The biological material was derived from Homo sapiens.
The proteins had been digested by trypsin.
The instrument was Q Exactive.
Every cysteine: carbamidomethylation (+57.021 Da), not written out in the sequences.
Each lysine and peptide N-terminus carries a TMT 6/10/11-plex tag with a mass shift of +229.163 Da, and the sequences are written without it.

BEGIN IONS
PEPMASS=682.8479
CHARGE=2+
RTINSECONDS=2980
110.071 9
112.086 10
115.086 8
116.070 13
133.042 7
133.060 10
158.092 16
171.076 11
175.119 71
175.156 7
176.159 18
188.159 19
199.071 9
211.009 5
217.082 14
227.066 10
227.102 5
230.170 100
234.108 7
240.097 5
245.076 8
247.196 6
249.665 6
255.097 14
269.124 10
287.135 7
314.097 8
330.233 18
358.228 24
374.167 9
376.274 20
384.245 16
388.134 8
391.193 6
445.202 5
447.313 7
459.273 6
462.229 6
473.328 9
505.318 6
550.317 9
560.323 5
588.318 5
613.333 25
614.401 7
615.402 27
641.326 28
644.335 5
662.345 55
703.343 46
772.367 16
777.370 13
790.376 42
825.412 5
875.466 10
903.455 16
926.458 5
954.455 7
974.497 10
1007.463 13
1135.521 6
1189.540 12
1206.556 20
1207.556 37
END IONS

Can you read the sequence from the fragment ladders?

Precursor (2+) at m/z 682.8479: neutral mass 1363.681 Da.

y-ion ladder, read starting at the C-terminus, from H2O plus a proton (19.018):
y1 175.119: +156.101 = R
y3 391.193: +216.074 = a gap (could be D + T, or E + S, in either order)
y4 462.229: +71.036 = A
y6 662.345: +200.116 = a gap (could be L/I + S, or T + V, in either order)
y7 777.370: +115.025 = D
y9 1007.463: +230.093 = a gap (could be E + T, or M + V, in either order)
The gap from the last y ion to the whole peptide (MH+) is 357.23, which corresponds to Q with the terminal +229.16

Beginning at a proton (1.007), read the b ions from the N-terminus:
b1 358.228: +357.221 = Q with the terminal +229.16
b2 459.273: +101.045 = T
b3 588.318: +129.045 = E
b4 703.343: +115.025 = D
b5 790.376: +87.033 = S
b6 903.455: +113.079 = L/I
b7 974.497: +71.042 = A
Spacing between the final b ion and MH+ minus water: 372.18 = a gap, left open

That gives QTEDSLA(216.074 Da)R; these steps do not settle the rest. Each L may be isoleucine.

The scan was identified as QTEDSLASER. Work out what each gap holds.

SE accounts for the 216.074 gap (calc. 216.075).
Whole peptide: calculated 1363.678 Da, measured 1363.681.

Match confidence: 0.99
Explained peaks:
* 112.086 = immonium R-17
* 158.092 = y1-17
* 175.119 = y1
* 199.071 = SE-18 internal
* 217.082 = SE internal
* 227.066 = ED-18 internal
* 230.170 = cleaved tag
* 245.076 = ED internal
* 287.135 = y2-17
* 330.233 = a1
* 358.228 = b1
* 374.167 = y3-17
* 391.193 = y3
* 445.202 = y4-17
* 459.273 = b2
* 462.229 = y4
* 560.323 = a3
* 588.318 = b3
* 644.335 = y6-18
* 662.345 = y6
* 703.343 = b4
* 772.367 = b5-18
* 777.370 = y7
* 790.376 = b5
* 875.466 = a6
* 903.455 = b6
* 974.497 = b7
* 1007.463 = y9